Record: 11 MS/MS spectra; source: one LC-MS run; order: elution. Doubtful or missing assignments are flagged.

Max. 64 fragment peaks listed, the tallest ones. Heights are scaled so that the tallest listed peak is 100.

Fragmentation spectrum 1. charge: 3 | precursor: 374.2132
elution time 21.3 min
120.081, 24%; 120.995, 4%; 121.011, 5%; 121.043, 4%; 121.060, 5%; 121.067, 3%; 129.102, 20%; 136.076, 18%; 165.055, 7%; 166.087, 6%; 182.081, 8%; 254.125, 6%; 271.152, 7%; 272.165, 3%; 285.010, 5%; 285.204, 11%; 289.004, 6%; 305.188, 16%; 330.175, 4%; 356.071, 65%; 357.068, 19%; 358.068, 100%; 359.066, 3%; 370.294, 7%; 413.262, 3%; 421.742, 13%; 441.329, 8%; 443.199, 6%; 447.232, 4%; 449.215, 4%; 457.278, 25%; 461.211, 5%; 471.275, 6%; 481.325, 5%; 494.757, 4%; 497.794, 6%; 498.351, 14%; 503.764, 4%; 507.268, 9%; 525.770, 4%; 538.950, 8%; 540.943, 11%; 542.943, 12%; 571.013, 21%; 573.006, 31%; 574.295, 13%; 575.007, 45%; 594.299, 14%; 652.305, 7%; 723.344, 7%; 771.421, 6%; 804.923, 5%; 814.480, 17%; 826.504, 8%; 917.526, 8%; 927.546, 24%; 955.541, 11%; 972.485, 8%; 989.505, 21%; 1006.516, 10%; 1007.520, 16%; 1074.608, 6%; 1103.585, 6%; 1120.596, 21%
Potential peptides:
* RKIASRNEF (fairly high)
Protein: Microtubule nucleation factor SSNA1 (SSNA1, O43805); Location: 63-71
Matched peaks: 120.081 (immonium F), 166.087 (y1), 285.204 (b2), 370.294 (a3), 652.305 (y5), 723.344 (y6), 826.504 (b7), 927.546 (a8), 955.541 (b8)

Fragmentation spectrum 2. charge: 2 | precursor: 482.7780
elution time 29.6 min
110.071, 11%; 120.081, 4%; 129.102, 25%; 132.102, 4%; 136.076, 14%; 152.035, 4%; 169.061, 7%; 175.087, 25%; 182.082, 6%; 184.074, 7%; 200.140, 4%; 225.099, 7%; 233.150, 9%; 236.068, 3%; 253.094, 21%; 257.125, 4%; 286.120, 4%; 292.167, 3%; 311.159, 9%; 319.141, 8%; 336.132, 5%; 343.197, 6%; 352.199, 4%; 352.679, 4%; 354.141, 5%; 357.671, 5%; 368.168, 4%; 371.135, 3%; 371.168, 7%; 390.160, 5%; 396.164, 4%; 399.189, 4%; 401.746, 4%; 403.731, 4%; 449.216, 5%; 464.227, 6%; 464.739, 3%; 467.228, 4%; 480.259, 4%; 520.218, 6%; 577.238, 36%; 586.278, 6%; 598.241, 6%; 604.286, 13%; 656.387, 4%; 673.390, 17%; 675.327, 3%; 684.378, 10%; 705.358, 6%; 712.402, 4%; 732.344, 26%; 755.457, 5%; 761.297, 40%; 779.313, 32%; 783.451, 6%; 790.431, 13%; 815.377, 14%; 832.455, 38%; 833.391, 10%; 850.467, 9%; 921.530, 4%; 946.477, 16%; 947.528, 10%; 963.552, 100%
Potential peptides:
* YKAEAAAKI (low)
Matched peaks: 132.102 (y1), 136.076 (immonium Y), 292.167 (b2), 673.390 (y7), 705.358 (b7)
Further peaks fit a co-eluting peptide: DHTIHQTL/2 at m/z 482.75, with 233.150 (y2), 253.094 (b2), 354.141 (b3), 467.228 (b4), 604.286 (b5), 712.402 (y6), 732.344 (b6), 833.391 (b7)

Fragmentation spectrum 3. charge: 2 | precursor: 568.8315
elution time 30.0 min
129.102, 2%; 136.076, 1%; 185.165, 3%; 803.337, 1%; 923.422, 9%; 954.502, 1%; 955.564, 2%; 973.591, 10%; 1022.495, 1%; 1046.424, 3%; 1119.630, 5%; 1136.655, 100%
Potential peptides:
* RKSQVSIRY (low)
Matched peaks: 136.076 (immonium Y), 955.564 (b8), 1136.655 (prec)

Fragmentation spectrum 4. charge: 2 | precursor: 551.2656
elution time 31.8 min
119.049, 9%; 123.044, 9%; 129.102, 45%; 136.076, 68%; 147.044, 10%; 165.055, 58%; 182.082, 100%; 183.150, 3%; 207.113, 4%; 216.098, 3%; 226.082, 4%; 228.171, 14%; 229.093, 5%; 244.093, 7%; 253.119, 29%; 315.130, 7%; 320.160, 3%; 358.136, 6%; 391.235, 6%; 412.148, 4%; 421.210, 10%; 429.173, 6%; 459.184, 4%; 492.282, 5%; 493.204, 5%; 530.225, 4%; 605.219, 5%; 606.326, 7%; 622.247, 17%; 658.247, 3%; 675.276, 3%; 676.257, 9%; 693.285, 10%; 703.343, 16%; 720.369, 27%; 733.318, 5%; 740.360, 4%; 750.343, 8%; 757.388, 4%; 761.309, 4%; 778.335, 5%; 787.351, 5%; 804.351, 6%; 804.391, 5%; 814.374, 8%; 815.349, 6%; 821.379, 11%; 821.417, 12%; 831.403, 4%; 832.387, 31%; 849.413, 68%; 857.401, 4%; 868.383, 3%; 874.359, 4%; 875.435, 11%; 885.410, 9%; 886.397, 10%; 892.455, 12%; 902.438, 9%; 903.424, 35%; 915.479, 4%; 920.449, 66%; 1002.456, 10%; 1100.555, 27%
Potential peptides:
* VKYTNNEAY (high)
Matched peaks: 136.076 (immonium Y), 182.082 (y1), 216.098 (internal TN), 226.082 (internal NE-H2O), 228.171 (b2), 229.093 (internal NN), 244.093 (internal NE), 253.119 (y2), 315.130 (internal NEA), 358.136 (internal NNE), 391.235 (b3), 429.173 (internal NNEA), 459.184 (internal TNNE), 492.282 (b4), 493.204 (internal YTNN), 606.326 (b5), 693.285 (y6-H2O), 703.343 (b6-NH3), 720.369 (b6), 821.417 (a7), 831.403 (b7-H2O), 832.387 (b7-NH3), 849.413 (b7), 874.359 (y7), 892.455 (a8), 902.438 (b8-H2O), 903.424 (b8-NH3), 920.449 (b8), 1002.456 (y8)

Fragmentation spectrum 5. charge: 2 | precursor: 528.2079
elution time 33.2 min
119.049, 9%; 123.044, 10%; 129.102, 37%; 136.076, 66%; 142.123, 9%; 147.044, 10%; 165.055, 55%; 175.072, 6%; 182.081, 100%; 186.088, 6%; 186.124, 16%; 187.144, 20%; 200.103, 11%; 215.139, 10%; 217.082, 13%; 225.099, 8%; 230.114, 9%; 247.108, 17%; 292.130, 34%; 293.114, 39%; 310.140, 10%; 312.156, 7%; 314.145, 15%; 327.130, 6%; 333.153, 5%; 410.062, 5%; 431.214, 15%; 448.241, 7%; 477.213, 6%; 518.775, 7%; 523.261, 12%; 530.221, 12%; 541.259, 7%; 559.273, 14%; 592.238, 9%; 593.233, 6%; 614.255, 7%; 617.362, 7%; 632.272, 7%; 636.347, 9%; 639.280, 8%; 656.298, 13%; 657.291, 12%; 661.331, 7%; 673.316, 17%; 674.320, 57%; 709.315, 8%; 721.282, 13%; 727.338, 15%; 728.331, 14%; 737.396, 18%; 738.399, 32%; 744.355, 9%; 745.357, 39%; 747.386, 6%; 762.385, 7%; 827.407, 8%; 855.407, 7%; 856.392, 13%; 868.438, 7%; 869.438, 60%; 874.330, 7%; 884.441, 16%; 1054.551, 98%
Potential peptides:
* SHFDGQDSY (medium)
Matched peaks: 136.076 (immonium Y), 182.081 (y1), 225.099 (b2), 874.330 (b8)
Further peaks fit a co-eluting peptide: LTDTQNAQY/2 at m/z 527.25, with 215.139 (b2), 310.140 (y2), 431.214 (b4), 559.273 (b5), 673.316 (b6), 744.355 (b7)

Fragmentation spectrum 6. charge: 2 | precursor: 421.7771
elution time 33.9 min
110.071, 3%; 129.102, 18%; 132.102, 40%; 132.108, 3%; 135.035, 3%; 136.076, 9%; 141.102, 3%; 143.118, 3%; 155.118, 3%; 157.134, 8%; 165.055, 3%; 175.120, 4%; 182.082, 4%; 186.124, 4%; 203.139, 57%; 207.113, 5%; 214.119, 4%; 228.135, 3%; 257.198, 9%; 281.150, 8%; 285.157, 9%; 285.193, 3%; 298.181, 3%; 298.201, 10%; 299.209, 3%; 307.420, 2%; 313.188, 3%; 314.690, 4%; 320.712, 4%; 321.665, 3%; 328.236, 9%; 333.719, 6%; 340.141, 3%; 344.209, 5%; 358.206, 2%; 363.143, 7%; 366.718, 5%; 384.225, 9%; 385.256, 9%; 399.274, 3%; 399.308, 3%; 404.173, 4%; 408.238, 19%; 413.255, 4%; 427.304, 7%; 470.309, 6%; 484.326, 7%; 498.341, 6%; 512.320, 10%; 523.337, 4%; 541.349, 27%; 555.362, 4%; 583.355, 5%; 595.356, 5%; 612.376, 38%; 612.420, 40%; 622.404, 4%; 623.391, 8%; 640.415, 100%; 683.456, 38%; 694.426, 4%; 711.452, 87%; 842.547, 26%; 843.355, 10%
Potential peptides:
* KKAVGGVAL (high)
Protein: Peroxisome assembly protein 12 (PEX12, O00623); Location: 237-245
Matched peaks: 132.102 (y1), 203.139 (y2), 214.119 (internal VGG), 228.135 (internal AVG), 257.198 (b2), 285.157 (internal AVGG), 299.209 (internal KAV), 313.188 (internal VGGV), 320.712 (b7^2+), 328.236 (b3), 399.308 (a4), 427.304 (b4), 484.326 (b5), 523.337 (b6-H2O), 541.349 (b6), 612.420 (a7), 622.404 (b7-H2O), 623.391 (b7-NH3), 640.415 (b7), 683.456 (a8), 694.426 (b8-NH3), 711.452 (b8), 842.547 (prec)

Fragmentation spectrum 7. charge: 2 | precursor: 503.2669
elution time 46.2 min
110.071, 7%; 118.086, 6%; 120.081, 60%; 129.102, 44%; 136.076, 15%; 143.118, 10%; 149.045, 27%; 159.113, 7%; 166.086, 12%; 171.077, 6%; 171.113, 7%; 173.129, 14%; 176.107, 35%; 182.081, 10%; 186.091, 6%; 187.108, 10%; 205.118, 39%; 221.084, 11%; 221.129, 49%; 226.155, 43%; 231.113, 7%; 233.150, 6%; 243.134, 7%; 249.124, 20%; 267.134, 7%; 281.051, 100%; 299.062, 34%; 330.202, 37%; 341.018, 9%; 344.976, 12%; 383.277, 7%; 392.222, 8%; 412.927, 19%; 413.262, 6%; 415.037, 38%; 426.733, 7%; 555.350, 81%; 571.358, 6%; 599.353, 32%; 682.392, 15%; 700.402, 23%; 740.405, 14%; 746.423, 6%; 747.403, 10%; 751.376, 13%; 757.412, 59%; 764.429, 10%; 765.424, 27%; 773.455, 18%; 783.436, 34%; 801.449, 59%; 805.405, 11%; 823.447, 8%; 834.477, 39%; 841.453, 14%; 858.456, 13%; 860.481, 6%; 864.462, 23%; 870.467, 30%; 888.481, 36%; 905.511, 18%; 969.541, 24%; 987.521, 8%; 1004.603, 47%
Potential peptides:
* FTSDPKPTI (high)
Protein: Glutathione reductase, mitochondrial (GSR, P00390); Location: 176-184
Matched peaks: 120.081 (immonium F), 221.129 (a2), 231.113 (b2-H2O), 233.150 (y2), 249.124 (b2), 330.202 (y3), 555.350 (y5), 757.412 (y7), 858.456 (y8)
Further peaks fit a co-eluting peptide: AALERQATF/2 at m/z 503.77, with 166.086 (y1), 267.134 (y2), 740.405 (b7), 751.376 (y6), 841.453 (b8), 864.462 (y7)

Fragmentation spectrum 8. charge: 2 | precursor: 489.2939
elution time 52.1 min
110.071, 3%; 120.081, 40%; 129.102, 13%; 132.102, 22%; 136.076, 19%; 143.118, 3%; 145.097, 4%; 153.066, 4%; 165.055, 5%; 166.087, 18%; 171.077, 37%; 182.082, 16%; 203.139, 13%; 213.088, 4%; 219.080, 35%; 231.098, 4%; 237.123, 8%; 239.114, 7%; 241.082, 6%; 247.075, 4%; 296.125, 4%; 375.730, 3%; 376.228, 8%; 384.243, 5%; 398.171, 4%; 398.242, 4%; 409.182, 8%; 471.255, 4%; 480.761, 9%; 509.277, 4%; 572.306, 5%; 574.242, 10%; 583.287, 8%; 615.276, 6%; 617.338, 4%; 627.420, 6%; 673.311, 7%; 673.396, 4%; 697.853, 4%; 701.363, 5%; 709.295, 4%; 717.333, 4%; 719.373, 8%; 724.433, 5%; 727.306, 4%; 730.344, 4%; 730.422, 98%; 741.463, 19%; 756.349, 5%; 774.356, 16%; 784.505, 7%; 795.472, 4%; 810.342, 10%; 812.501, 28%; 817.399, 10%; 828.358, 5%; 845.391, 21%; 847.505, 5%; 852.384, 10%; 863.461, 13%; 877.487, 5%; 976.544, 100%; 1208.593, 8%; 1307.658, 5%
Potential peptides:
* KKLSGLNAF (fairly high)
Protein: Methyl-CpG-binding domain protein 3 (MBD3, O95983); Location: 141-149
Matched peaks: 120.081 (immonium F), 166.087 (y1), 237.123 (y2), 398.242 (b8-NH3^2+), 627.420 (b6), 724.433 (b7-NH3), 741.463 (b7), 784.505 (a8), 795.472 (b8-NH3), 812.501 (b8)
Further peaks fit a co-eluting peptide: DMGNRVTAL/2 at m/z 488.75, with 132.102 (y1), 203.139 (y2), 247.075 (b2), 574.242 (b5), 673.311 (b6), 673.396 (y6), 730.422 (y7), 774.356 (b7), 845.391 (b8)

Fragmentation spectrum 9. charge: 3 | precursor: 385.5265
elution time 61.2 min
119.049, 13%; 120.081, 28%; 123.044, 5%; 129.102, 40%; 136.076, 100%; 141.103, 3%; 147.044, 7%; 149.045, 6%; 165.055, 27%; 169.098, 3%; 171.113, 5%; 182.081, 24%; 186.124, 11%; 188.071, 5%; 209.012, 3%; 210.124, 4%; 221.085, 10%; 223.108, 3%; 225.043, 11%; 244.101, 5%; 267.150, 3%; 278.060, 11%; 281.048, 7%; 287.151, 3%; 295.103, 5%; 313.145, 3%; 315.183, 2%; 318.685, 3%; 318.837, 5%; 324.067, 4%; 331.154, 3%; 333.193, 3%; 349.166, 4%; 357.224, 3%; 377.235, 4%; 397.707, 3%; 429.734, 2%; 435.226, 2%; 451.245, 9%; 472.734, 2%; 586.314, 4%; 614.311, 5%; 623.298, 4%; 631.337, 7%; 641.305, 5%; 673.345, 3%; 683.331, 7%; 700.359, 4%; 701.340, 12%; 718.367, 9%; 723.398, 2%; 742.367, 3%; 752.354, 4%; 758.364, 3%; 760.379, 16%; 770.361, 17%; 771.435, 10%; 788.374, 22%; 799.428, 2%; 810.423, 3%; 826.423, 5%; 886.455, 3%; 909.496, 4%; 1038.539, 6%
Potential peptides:
* GKFFRYSSY (high)
Protein: Zinc finger protein 121 (ZNF121, P58317); Location: 150-158
Matched peaks: 120.081 (immonium F), 136.076 (immonium Y), 169.098 (b2-NH3), 182.081 (y1), 186.124 (b2), 315.183 (b3-H2O), 318.685 (b5^2+), 333.193 (b3), 451.245 (internal FFR), 614.311 (internal FFRY), 771.435 (a6), 799.428 (b6), 886.455 (b7)

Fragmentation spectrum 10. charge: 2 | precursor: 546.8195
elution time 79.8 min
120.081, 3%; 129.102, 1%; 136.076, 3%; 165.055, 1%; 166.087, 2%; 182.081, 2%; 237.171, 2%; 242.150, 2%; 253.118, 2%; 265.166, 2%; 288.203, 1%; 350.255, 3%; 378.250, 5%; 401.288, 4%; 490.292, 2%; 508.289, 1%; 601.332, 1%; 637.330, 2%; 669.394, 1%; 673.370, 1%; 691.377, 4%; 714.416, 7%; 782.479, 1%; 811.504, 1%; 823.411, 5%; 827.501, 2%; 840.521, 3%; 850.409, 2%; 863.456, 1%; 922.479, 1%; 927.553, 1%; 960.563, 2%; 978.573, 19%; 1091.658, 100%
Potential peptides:
* KKLLELDSF (fairly high)
Protein: Proteasome activator complex subunit 3 (PSME3, P61289); Location: 36-44
Matched peaks: 120.081 (immonium F), 166.087 (y1), 253.118 (y2), 840.521 (b7), 927.553 (b8)

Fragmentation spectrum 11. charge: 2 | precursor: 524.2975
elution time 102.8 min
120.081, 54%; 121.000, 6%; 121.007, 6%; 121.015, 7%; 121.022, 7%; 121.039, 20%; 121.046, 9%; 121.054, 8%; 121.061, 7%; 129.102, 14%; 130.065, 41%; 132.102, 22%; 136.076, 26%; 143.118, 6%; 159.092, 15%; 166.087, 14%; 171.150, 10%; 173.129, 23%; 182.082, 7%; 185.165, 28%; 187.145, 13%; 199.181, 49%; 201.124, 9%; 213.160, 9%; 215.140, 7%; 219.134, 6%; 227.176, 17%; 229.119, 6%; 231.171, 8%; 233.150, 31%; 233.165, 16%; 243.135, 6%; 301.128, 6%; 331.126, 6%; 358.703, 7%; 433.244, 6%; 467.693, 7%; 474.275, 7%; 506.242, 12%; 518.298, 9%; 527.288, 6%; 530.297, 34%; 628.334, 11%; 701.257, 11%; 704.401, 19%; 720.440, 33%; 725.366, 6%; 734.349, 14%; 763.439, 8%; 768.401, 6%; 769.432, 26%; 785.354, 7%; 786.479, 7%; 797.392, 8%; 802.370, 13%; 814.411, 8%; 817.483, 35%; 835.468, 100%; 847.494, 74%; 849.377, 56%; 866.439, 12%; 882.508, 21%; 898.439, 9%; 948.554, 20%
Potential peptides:
* FKIEPPGLF (fairly high)
Matched peaks: 120.081 (immonium F), 166.087 (y1), 433.244 (y4), 518.298 (b4), 530.297 (y5), 769.432 (b7), 882.508 (b8)

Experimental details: The sample was obtained from Homo sapiens. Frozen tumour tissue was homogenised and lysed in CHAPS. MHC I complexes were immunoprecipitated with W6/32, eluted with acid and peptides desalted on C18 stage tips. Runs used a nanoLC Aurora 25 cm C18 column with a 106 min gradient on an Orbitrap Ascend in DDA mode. Conditions of this sample: material: primary tumor tissue (colon); clinical group: colorectal adenocarcinoma; extract: HLA class I peptides (W6/32 immunoprecipitation). The workflow contained no protease digestion step. Which instrument? Orbitrap Ascend.